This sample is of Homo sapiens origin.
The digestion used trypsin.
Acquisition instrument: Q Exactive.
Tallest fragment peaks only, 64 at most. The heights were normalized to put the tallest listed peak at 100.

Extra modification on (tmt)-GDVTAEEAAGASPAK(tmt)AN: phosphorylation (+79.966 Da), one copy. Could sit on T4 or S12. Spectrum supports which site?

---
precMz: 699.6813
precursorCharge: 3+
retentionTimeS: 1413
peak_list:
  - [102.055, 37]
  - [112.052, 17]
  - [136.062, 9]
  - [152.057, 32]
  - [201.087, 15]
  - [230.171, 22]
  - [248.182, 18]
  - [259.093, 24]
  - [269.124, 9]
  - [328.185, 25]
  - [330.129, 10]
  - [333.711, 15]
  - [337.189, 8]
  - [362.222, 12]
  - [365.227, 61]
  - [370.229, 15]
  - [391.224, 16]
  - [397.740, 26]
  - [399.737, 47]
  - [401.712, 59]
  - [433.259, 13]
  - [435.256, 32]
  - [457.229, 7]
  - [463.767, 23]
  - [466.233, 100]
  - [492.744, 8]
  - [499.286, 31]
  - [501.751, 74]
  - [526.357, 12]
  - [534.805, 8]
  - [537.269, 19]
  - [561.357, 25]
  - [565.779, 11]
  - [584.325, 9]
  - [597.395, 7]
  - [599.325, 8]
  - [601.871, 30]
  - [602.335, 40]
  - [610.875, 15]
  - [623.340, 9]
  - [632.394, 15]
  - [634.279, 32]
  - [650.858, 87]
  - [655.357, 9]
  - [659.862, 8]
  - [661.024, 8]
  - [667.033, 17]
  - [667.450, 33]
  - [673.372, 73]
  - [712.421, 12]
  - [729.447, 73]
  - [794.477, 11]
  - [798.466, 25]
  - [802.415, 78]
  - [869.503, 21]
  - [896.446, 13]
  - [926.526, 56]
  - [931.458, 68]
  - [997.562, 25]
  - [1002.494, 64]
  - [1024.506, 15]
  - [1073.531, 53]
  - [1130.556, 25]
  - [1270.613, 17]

Putting the modification on S12 matches b5 at 673.372, b6 at 802.415 and b7 at 931.458; putting it on T4 does not. S12 is the modified position, so the peptide reads (tmt)-GDVTAEEAAGAS(ph)PAK(tmt)AN.

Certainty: confident
Identified fragments:
Imm-E 102.06
int AE 201.09
tag ion 230.17
int EE 259.09
int AEE 330.13
y5 2+ 365.23
y6-H3PO4 2+ 399.74
y7-H3PO4 2+ 435.26
y8-H3PO4 2+ 463.77
y9-H3PO4 2+ 499.29
int PAK(tmt) 526.36
y10-H3PO4 2+ 534.81
y3 561.36
b4-H2O 584.33
int PAK(tmt)A 597.40
y11-H3PO4 2+ 599.33
b4 602.34
y4 632.39
b5-H2O 655.36
b5 673.37
y5-NH3 712.42
y5 729.45
y6-H3PO4 798.47
b6 802.42
y7-H3PO4 869.50
y6 896.45
y8-H3PO4 926.53
b7 931.46
y9-H3PO4 997.56
b8 1002.49
y8 1024.51
b9 1073.53
b10 1130.56
b12-H3PO4 1270.61